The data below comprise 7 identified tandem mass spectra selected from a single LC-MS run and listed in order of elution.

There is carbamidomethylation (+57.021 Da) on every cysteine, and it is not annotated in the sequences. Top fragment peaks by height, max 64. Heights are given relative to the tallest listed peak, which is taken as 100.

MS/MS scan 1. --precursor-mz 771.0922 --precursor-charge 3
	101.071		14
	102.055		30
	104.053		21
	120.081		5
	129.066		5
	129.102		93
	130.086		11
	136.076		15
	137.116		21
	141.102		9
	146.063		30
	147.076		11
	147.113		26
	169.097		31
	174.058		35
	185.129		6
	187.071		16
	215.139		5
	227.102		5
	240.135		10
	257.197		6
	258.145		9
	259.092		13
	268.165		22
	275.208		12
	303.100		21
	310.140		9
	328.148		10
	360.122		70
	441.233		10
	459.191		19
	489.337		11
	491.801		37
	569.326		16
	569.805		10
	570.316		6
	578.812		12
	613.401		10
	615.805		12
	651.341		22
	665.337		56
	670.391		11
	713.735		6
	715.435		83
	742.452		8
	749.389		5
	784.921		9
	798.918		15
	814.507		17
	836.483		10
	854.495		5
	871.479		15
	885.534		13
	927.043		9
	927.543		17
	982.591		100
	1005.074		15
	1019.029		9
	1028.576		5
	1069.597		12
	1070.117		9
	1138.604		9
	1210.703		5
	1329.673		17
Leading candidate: [Acetyl]-MEGVEEKKKEVPAVPETLKK (99%)
Formula: C102H175N25O33S
Precursor error: +1.9 ppm
Explained intensity: 82%
Protein: Large ribosomal subunit protein uL30 (RPL7, P18124)
Residues: 1-20
Species: Homo sapiens
Residues whose order the peaks leave open: E5-K9, P15-E16, T17-L18
Matched peaks: 982.59 [y9+], 129.10 [y1-H2O+], 715.44 [y6+], 360.12 [b3+], 665.34 [b11++], 491.80 [y9++], 174.06 [b1+], 169.10 [internal PA], 102.06 [imm. E], 146.06 [a1+], 147.11 [y1+], 268.17 [internal VPA], 303.10 [b2+], 104.05 [imm. M], 459.19 [b4+], 1329.67 [b11+], 814.51 [y7+], 927.54 [y16++ M+1], 569.33 [internal PETLK], 187.07 [internal EG], 798.92 [b14++], 1005.07 [y18++], 259.09 [internal EE], 885.53 [y8+], 275.21 [y2+], 615.81 [b10++], 1069.60 [y19++], 670.39 [y18+++], 489.34 [y4+], 130.09 [y1-NH3+], 240.14 [internal EK-H2O], 328.15 [internal PET], 441.23 [internal PETL], 927.04 [y16++], 141.10 [internal PA-CO], 1019.03 [b18++], 310.14 [internal PET-H2O], 258.15 [internal EK], 257.20 [y2-H2O+], 227.10 [internal PE], 1210.70 [y11+], 749.39 [b13++], 215.14 [internal TL]

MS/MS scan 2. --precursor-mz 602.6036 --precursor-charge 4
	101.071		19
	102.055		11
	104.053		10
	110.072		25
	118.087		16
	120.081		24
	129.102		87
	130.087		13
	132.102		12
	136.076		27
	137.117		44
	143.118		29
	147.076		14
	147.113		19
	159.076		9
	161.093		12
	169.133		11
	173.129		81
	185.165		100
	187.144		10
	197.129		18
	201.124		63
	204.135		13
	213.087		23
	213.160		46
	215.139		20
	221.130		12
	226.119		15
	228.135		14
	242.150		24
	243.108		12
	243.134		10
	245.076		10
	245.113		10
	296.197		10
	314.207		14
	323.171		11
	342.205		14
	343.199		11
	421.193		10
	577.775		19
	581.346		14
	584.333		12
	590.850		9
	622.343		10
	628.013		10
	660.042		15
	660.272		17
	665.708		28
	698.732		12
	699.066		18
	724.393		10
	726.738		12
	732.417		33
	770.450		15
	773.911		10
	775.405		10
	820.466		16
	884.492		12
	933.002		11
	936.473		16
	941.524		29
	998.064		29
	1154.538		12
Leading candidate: VLTVINQTQKENLRKFYKGK (90%)
Formula: C109H183N31O30
Precursor error: +4.4 ppm
Explained intensity: 45%
Protein: Large ribosomal subunit protein uL29 (RPL35, P42766)
Residues: 57-76
Species: Homo sapiens
Residues whose order the peaks leave open: V1-L2, T8-R14, K15-K18
Matched peaks: 185.17 [a2+], 129.10 [y1-H2O+], 213.16 [b2+], 732.42 [y18+++], 998.06 [y16++], 941.52 [y15++], 665.71 [y16+++], 136.08 [imm. Y], 120.08 [imm. F], 147.11 [y1+], 101.07 [imm. Q], 699.07 [y17+++ M+1], 820.47 [y13++], 770.45 [y6+], 314.21 [b3+], 130.09 [y1-NH3+], 204.14 [y2+], 698.73 [y17+++], 884.49 [y14++], 933.00 [y15-NH3++], 102.06 [imm. E], 296.20 [b3-H2O+], 628.01 [y15+++]

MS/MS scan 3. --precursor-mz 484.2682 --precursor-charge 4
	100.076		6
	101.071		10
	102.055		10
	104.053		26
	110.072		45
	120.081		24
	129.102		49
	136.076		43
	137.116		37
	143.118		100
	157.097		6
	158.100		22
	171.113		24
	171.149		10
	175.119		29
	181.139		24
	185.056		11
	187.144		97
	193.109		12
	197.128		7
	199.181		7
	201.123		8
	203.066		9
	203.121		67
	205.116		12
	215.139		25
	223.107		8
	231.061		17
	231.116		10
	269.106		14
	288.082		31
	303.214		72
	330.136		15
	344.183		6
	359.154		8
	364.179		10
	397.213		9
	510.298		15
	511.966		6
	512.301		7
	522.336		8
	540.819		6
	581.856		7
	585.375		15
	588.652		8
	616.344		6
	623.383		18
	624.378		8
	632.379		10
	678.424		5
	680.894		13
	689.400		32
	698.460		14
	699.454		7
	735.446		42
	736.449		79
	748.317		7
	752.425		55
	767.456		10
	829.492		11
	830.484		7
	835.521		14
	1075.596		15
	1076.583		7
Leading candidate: AVDDGVNTFKVLTRDKR (90%)
Formula: C83H140N26O27
Precursor error: +2.9 ppm
Explained intensity: 27%
Protein: T-complex protein 1 subunit theta (CCT8, P50990)
Residues: 391-407
Species: Homo sapiens
Residues whose order the peaks leave open: A1-V2, G5-V6, F9-D15
Matched peaks: 143.12 [a2+], 303.21 [y2+], 689.40 [y11++], 288.08 [internal DDG], 175.12 [y1+], 120.08 [imm. F], 171.11 [b2+], 680.89 [y11-NH3++], 632.38 [y10++], 588.65 [y15+++], 581.86 [y9++], 512.30 [y13+++ M+1], 511.97 [y13+++]

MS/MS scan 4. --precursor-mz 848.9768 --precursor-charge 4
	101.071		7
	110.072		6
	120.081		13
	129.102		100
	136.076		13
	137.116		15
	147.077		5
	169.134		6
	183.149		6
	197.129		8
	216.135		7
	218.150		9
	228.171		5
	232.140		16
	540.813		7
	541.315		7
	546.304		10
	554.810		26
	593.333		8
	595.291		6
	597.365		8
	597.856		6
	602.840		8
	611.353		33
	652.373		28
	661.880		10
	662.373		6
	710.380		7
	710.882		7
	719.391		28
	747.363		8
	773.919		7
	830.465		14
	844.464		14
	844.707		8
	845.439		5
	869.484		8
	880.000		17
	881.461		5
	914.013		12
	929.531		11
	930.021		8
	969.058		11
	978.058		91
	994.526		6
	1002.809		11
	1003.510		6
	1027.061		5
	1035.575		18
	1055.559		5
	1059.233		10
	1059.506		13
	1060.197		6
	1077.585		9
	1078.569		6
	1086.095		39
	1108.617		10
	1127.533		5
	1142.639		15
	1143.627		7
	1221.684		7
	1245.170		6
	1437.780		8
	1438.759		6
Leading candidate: KVKKYEQGFITDPVVLSPKDRVRDVFEAK via the M+1 peak (90%)
Formula: C155H251N41O44
Explained intensity: 72%
Protein: Inosine-5'-monophosphate dehydrogenase 2 (IMPDH2, P12268)
Residues: 106-134
Species: Homo sapiens
Residues whose order the peaks leave open: K1-V2, K3-F9, S17-D24, V25-E27, A28-K29
Matched peaks: 129.10 [y1-H2O+], 978.06 [y17++], 1086.10 [y19++], 611.35 [b10++], 652.37 [y17+++], 719.39 [b12++], 554.81 [b9++], 1035.58 [y18++], 880.00 [y15++], 1142.64 [y20++], 830.47 [y14++], 844.46 [precursor-NH3++++], 120.08 [imm. F], 136.08 [imm. Y], 929.53 [y16++], 969.06 [y17-H2O++], 1108.62 [b9+], 546.30 [b9-NH3++], 661.88 [b11++], 1077.59 [y19-NH3++], 218.15 [y2+], 593.33 [y5+], 1437.78 [b12+], 197.13 [internal PV], 844.71 [precursor-NH3++++ M+1], 602.84 [b10-NH3++], 710.88 [b12-NH3++], 710.38 [b12-H2O++], 773.92 [y13++], 101.07 [imm. Q], 169.13 [internal PV-CO], 228.17 [b2+], 1027.06 [y18-NH3++]

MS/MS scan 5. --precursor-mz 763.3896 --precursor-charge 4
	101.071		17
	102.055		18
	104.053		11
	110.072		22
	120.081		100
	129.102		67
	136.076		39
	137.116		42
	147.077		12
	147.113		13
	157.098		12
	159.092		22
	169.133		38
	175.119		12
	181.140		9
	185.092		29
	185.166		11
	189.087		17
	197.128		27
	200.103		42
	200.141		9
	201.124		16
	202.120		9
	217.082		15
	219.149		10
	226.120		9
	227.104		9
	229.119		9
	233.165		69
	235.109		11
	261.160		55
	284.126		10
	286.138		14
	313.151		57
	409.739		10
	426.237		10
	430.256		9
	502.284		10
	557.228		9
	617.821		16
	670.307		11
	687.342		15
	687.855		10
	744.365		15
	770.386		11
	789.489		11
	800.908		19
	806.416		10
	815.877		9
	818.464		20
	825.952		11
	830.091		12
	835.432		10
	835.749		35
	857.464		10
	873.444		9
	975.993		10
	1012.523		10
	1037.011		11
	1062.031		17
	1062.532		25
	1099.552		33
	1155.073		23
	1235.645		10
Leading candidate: LFVGEPVWTAYNRPADHFEARGQYVK (90%)
Formula: C142H204N38O38
Precursor error: +3.1 ppm
Explained intensity: 44%
Protein: Acireductone dioxygenase (ADI1, Q9BV57)
Residues: 148-173
Species: Homo sapiens
Residues whose order the peaks leave open: L1-F2, V3-E5, P6-V7, T9-A10, Y11-D16, H17-V25
Matched peaks: 120.08 [imm. F], 233.17 [a2+], 129.10 [y1-H2O+], 261.16 [b2+], 136.08 [imm. Y], 835.75 [y21+++], 1062.53 [y18++ M+1], 1155.07 [y19++], 110.07 [imm. H], 159.09 [imm. W], 102.06 [imm. E], 101.07 [imm. Q], 1062.03 [y18++], 617.82 [y10++], 147.11 [y1+], 770.39 [y19+++], 975.99 [y16++], 284.13 [internal GEP]

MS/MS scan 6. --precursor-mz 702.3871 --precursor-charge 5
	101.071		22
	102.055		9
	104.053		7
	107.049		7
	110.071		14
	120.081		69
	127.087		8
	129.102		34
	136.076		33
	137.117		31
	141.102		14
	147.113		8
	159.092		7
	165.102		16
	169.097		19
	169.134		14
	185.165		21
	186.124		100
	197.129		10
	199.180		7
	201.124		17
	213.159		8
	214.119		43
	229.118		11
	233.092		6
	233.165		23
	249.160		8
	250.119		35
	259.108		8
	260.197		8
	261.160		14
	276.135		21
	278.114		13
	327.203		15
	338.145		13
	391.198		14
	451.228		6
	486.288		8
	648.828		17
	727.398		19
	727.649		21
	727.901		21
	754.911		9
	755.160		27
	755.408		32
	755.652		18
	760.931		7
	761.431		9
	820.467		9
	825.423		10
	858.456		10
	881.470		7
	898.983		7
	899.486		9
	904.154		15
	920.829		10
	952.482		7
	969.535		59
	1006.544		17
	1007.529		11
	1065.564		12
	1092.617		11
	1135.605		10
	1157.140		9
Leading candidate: NVIFQPVAELKKQTDFEHRIPKEQWWLK (90%)
Formula: C165H251N43O42
Precursor error: +4.7 ppm
Explained intensity: 39%
Protein: ATP-dependent 6-phosphofructokinase, platelet type (PFKP, Q01813)
Residues: 726-753
Species: Homo sapiens
Residues whose order the peaks leave open: N1-V2, F4-Q5, P6-V7, A8-D15, F16-E17, H18-W26
Matched peaks: 186.12 [a2+], 120.08 [imm. F], 969.54 [y23+++], 214.12 [b2+], 129.10 [y1-H2O+], 101.07 [imm. Q], 327.20 [b3+], 904.15 [y21+++], 110.07 [imm. H], 899.49 [y13++ M+1], 102.06 [imm. E], 761.43 [y11++ M+1], 147.11 [y1+], 260.20 [y2+], 760.93 [y11++], 159.09 [imm. W], 898.98 [y13++]

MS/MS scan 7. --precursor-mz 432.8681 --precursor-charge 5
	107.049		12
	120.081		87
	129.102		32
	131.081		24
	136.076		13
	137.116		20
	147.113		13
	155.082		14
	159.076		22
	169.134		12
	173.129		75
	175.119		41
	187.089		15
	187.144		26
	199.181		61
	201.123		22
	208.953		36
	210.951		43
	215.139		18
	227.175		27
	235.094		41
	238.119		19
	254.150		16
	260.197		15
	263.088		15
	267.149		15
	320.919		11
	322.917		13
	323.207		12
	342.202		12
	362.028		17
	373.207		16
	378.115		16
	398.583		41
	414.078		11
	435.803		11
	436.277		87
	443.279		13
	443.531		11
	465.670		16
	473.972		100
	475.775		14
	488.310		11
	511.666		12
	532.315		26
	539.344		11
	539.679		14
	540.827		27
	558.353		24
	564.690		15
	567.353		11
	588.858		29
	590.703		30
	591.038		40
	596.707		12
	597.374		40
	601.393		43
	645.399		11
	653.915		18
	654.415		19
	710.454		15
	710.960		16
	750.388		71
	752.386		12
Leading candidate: ASITPGTILIILTGRHRGKR (90%)
Formula: C95H170N32O25
Precursor error: +1.2 ppm
Explained intensity: 36%
Protein: Large ribosomal subunit protein eL6 (RPL6, Q02878)
Residues: 142-161
Species: Homo sapiens
Residues whose order the peaks leave open: A1-S2, I3-T4, P5-T7, L12-K19
Matched peaks: 473.97 [y12+++], 436.28 [y11+++], 398.58 [y10+++], 175.12 [y1+], 597.37 [y10++], 588.86 [y10-NH3++], 540.83 [y9++], 532.32 [y9-NH3++], 131.08 [a2+], 159.08 [b2+], 654.42 [y11++ M+1], 653.92 [y11++], 710.96 [y12++ M+1], 254.15 [b3-H2O+], 373.21 [b4+], 710.45 [y12++], 475.78 [y8-NH3++], 511.67 [y13+++], 596.71 [y16+++], 645.40 [y11-NH3++]

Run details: This sample is of Homo sapiens origin. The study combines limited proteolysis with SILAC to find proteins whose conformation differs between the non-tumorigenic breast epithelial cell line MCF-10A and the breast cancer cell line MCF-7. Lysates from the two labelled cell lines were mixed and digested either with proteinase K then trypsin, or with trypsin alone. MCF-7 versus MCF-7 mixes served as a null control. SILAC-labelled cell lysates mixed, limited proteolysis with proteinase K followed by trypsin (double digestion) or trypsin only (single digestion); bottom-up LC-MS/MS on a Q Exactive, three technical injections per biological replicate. The sample: material: cell lysate; method: SILAC, Q Exactive; silac pair: MCF-10A vs MCF-7. The proteins were cleaved with trypsin. Fragmented by HCD.